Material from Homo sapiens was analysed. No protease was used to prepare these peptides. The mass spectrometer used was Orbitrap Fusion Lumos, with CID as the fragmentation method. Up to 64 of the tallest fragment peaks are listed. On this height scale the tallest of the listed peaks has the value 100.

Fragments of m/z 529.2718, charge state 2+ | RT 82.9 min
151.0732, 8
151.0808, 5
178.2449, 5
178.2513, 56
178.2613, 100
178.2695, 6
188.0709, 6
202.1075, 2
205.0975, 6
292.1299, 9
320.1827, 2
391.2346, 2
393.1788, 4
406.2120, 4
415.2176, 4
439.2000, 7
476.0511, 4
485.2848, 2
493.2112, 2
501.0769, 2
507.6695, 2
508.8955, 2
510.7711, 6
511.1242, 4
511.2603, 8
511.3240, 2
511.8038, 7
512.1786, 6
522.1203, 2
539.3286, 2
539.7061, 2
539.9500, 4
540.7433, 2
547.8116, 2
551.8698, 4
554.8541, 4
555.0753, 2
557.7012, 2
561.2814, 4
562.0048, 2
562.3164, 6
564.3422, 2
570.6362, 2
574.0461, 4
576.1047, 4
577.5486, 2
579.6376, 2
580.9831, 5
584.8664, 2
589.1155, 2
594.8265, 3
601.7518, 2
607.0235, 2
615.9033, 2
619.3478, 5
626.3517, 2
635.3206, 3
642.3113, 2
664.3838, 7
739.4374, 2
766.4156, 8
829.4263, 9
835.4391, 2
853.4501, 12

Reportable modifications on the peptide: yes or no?
No modifications to list.

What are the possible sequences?
EVPPPVFSW
Assignment confidence: very high, 99%

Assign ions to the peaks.
ion	m/z
y1	205.0975
y2	292.1299
y3	439.2000
b6	619.3478
y5	635.3206
b7	766.4156
y7	829.4263
b8-H2O	835.4391
b8	853.4501

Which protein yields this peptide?
A disintegrin and metalloproteinase with thrombospondin motifs 7 (ADAMTS7, Q9UKP4), residues 817 to 825.